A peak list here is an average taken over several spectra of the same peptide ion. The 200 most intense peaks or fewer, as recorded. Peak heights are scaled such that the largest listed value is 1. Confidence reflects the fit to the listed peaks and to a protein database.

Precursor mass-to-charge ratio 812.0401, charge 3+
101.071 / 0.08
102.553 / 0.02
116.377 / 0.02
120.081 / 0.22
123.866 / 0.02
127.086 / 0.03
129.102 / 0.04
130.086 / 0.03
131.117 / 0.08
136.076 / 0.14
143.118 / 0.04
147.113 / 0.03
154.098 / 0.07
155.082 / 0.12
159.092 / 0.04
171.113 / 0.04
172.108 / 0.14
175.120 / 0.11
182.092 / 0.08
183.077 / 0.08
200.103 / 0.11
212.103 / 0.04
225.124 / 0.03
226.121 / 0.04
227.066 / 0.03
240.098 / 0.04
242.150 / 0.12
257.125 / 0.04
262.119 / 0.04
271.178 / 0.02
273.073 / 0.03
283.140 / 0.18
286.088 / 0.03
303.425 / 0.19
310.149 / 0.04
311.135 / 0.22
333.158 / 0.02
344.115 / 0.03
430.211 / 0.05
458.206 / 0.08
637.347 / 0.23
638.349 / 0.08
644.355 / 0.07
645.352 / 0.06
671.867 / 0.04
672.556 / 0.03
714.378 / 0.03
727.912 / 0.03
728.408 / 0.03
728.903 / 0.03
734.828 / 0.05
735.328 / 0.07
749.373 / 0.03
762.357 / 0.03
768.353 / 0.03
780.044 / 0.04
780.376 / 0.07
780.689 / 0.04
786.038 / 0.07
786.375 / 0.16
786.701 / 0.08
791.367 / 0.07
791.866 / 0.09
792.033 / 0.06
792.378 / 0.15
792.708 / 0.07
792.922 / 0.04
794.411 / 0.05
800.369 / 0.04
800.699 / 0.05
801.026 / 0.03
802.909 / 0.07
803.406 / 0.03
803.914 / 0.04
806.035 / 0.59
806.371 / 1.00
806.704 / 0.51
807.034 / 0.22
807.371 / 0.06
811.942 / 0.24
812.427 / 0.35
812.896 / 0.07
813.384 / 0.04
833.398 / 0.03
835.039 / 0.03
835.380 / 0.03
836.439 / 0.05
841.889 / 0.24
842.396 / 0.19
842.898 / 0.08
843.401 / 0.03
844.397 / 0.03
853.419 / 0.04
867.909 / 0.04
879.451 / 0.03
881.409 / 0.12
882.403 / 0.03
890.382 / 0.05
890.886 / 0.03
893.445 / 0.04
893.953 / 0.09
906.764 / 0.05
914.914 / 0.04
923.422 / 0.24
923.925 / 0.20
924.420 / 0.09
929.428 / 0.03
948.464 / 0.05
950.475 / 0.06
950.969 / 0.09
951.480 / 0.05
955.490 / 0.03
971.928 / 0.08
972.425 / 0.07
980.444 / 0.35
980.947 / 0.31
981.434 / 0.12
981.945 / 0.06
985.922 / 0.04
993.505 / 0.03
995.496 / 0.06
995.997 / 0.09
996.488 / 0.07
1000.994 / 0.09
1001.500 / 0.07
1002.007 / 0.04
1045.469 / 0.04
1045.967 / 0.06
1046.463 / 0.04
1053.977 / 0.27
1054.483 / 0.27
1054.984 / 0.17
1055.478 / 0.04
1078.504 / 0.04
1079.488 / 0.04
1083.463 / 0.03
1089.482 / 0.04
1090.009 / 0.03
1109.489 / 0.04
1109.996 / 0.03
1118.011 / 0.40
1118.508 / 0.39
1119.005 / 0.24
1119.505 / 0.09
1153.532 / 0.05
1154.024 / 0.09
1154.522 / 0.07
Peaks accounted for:
mz,ion
175.120,y1
637.347,y4
881.409,y6
1083.463,y8
734.828,y11++
791.367,y12++
923.422,y14++
980.444,y15++
1053.977,y16++
1089.482,y17++
1118.011,y18++
1153.532,y19++
200.103,b2
257.125,b3
841.889,b15++
271.178,y2-NH3
914.914,y14-NH3++
971.928,y15-NH3++
1045.469,y16-NH3++
1109.489,y18-NH3++
182.092,b2-H2O
183.077,b2-NH3
240.098,b3-NH3
310.149,b4-H2O
311.135,b4-NH3
458.206,b5-NH3
948.464,b9-H2O
768.353,b14-H2O++
890.382,b16-H2O++
101.071,a1
172.108,a2
806.035,p-H2O+++
806.371,p-NH3+++
262.119,FN internal
333.158,AFN internal
120.081,F immonium
136.076,Y immonium
159.092,W immonium
638.349,y4 13C
735.328,y11++ 13C
791.866,y12++ 13C
792.378,y12++ 13C2
806.704,p-NH3+++ 13C
807.034,p-NH3+++ 13C2
807.371,p-NH3+++ 13C3
842.396,b15++ 13C
842.898,b15++ 13C2
843.401,b15++ 13C3
882.403,y6 13C
890.886,b16-H2O++ 13C
923.925,y14++ 13C
924.420,y14++ 13C2
972.425,y15-NH3++ 13C
980.947,y15++ 13C
981.434,y15++ 13C2
981.945,y15++ 13C3
1045.967,y16-NH3++ 13C
1046.463,y16-NH3++ 13C2
1054.483,y16++ 13C
1054.984,y16++ 13C2
1055.478,y16++ 13C3
1109.996,y18-NH3++ 13C
1118.508,y18++ 13C
1119.005,y18++ 13C2
1119.505,y18++ 13C3
1154.024,y19++ 13C
1154.522,y19++ 13C2
Best hit: QAGAFNYTLNRDSDEDWYLR
Estimated confidence: very strong
Alternatives: n/a
Mods: none
Formula: C107H152N30O36
Calculated monoisotopic mass: 2433.0986 Da
Matched intensity: 67%
Bond coverage: 13 of 19
Order not shown by the fragments: Y7-T8, N10-D12, S13-D14, W17-L19

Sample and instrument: Taxonomy: Escherichia coli. Fragmentation was carried out by HCD.